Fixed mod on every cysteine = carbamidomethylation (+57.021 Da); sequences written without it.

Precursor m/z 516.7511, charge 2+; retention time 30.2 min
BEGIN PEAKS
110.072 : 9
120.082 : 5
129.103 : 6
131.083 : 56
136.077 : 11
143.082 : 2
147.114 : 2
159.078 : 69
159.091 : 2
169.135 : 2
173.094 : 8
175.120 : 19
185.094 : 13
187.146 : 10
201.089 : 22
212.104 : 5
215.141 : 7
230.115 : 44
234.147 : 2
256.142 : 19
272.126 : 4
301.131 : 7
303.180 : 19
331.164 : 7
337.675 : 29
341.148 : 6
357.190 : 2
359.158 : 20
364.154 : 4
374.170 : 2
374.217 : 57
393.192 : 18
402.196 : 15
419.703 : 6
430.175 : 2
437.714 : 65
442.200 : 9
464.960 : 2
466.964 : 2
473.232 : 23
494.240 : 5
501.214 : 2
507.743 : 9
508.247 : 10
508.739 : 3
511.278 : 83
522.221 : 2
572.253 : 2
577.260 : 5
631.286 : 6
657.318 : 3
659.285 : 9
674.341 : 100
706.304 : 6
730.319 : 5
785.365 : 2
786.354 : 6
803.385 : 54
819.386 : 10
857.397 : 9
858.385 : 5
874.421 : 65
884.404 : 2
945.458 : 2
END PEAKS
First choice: SAAEYHAQR [0.99]
PTMs: none; Molecular formula: C43H65N15O15; Calculated mass: 1031.4785 Da; Explained intensity: 90%
Marked peaks:
110.072	Imm-H
131.083	a2
136.077	Imm-Y
143.082	int. AA
159.078	b2
173.094	int. AE-28
175.120	y1
201.089	int. AE
212.104	b3-18
230.115	b3
256.142	y4^2
272.126	int. AAE
301.131	int. YH
303.180	y2
331.164	a4
337.675	y5^2
341.148	b4-18
357.190	y3-17
359.158	b4
364.154	int. AEY
374.217	y3
393.192	y6-18^2
402.196	y6^2
430.175	int. EYH
437.714	y7^2
473.232	y8^2
501.214	int. AEYH
507.743	p-18^2
508.247	p-18^2 M+1
511.278	y4
522.221	b5
631.286	a6
657.318	y5-17
659.285	b6
674.341	y5
730.319	b7
786.354	y6-17
803.385	y6
857.397	y7-17
858.385	b8
874.421	y7
945.458	y8

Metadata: The sample was taken from Homo sapiens. Fragmentation by HCD.